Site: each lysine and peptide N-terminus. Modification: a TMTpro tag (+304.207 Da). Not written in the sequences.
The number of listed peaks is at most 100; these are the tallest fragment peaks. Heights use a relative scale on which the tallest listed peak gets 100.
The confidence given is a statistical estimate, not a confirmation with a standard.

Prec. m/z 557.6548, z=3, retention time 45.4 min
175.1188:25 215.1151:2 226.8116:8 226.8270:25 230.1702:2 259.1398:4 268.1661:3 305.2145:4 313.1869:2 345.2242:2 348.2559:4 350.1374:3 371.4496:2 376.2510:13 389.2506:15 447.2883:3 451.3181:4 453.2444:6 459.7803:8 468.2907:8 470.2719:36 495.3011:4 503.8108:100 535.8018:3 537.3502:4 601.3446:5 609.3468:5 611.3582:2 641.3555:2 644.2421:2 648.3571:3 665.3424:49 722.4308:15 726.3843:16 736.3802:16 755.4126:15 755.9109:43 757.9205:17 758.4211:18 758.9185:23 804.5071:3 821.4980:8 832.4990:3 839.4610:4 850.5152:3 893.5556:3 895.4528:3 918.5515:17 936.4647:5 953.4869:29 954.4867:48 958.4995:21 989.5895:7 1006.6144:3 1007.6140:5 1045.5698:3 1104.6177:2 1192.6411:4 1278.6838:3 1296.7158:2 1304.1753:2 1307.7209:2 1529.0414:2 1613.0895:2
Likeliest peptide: ASSDAPVLRPPTR (almost certain)
PTMs: only the fixed ones | Mass error: -0.6 ppm | Intensity explained: 50% | Backbone bonds with an ion: 5 of 12 | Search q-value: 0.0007 | Protein match: Uncharacterized protein (Bd2443, Q6MKF1) | Residues: 244-256 | Measured neutral mass: 1669.943 Da | Order not fixed by the main ion series: S2-D4, P6-R9, P10-T12
Interpreted peaks: 175.12 -> y1 | 470.27 -> y4 | 468.29 -> y8^2 | 1006.61 -> y9 | 503.81 -> y9^2 | 648.36 -> y12^2 | 376.25 -> b1 | 665.34 -> b4 | 736.38 -> b5 | 601.34 -> b9^2 | 259.14 -> y2-NH3 | 453.24 -> y4-NH3 | 609.35 -> y5-NH3 | 722.43 -> y6-NH3 | 821.50 -> y7-NH3 | 918.55 -> y8-NH3 | 459.78 -> y8-NH3^2 | 989.59 -> y9-NH3 | 495.30 -> y9-NH3^2 | 1104.62 -> y10-NH3 | 1278.68 -> y12-NH3 | 641.36 -> b10-NH3^2 | 348.26 -> a1 | 268.17 -> int. APV | 305.21 -> cleaved tag

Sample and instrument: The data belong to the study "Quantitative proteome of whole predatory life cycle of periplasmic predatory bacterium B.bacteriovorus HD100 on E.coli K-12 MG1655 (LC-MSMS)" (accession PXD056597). The sample was sourced from Bdellovibrio bacteriovorus HD100. Sample details: strain: HD100 and K-12 MG1655; material: cell pellet; genotype: wild type; medium: Ca/HEPES buffer. Digestion: trypsin. Instrument of acquisition: Orbitrap Fusion Lumos.